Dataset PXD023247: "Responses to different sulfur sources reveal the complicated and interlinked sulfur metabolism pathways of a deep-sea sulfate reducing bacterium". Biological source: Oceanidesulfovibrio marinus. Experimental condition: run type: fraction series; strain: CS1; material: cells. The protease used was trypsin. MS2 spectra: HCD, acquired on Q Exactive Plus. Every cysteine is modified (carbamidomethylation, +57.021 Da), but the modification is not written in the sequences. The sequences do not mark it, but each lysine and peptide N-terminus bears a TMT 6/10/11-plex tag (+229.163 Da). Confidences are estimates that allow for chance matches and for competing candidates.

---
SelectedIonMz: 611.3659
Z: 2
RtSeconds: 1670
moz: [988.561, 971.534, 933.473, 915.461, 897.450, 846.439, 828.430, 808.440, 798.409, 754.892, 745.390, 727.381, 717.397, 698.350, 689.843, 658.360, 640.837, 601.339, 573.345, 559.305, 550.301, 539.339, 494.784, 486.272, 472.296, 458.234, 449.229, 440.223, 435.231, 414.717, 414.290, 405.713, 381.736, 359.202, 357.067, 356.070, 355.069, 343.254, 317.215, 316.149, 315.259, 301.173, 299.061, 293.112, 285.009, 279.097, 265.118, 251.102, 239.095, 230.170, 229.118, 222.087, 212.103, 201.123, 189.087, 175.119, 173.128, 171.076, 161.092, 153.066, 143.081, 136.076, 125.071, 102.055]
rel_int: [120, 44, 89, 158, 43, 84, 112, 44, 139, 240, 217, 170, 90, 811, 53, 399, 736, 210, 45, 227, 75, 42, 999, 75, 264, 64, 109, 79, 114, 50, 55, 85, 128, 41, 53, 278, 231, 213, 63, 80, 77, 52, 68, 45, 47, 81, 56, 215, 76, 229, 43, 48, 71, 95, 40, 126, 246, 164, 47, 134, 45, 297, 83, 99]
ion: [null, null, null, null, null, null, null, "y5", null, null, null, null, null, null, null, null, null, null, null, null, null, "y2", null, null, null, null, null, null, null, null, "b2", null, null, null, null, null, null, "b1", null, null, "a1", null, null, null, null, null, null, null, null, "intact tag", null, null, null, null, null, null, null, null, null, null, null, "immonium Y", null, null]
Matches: {"LAPGDYK": "90%"}
Monoisotopic mass: 1220.7171 Da; Backbone bonds with an ion: 3 of 6; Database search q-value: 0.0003; Observed mass: 1220.717 Da; Residues whose order the peaks leave open: P3-D5, Y6-K7
Probably co-isolated: IEEGSTSLDYEPEETKR (4+), giving y1 = 175.119 | b2 = 472.296 | b3 = 601.339 | b4 = 658.360 | b5 = 745.390 | b6 = 846.439 | b7 = 933.473 | y6 = 988.561